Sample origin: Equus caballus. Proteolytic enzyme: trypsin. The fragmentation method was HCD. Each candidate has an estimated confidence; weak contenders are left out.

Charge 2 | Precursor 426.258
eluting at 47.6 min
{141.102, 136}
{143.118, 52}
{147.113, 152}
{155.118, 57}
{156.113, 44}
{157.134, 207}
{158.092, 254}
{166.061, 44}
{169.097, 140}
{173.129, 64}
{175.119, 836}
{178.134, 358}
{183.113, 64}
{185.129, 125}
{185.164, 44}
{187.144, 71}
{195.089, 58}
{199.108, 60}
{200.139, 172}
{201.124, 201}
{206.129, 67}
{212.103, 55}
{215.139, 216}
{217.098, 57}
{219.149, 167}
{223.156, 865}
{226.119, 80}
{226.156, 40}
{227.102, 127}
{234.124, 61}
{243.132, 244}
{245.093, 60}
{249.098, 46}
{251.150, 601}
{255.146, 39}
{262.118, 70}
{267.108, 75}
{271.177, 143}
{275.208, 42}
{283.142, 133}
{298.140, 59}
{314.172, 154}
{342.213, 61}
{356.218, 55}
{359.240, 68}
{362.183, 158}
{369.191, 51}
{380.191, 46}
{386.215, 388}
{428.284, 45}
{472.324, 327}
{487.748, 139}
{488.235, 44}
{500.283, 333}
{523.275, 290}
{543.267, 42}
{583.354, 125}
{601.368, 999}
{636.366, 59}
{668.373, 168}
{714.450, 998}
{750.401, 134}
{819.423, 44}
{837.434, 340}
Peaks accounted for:
601.368 → y5
714.450 → y6
223.156 → a2
175.119 → y1
251.150 → b2
472.324 → y4
158.092 → y1-NH3
243.132 → LE internal
215.139 → LE-CO internal
157.134 → AI-CO internal
362.183 → b3-H2O
314.172 → LEA internal
271.177 → y2-NH3
583.354 → y5-H2O
185.129 → AI internal
226.119 → b4 2+
380.191 → b3
Peptide call: HLEAILR
Probability: 95%
Lower-ranked matches: none
PTMs: none | Theoretical neutral mass: 850.5025 Da | Bonds covered: 5 of 6 | From protein: HEAT repeat-containing protein 1 (HEATR1, F6YAK1) | Protein positions: 378-384 | Species: Equus caballus | Observed mass: 850.501 Da | Residues the ladder does not order: none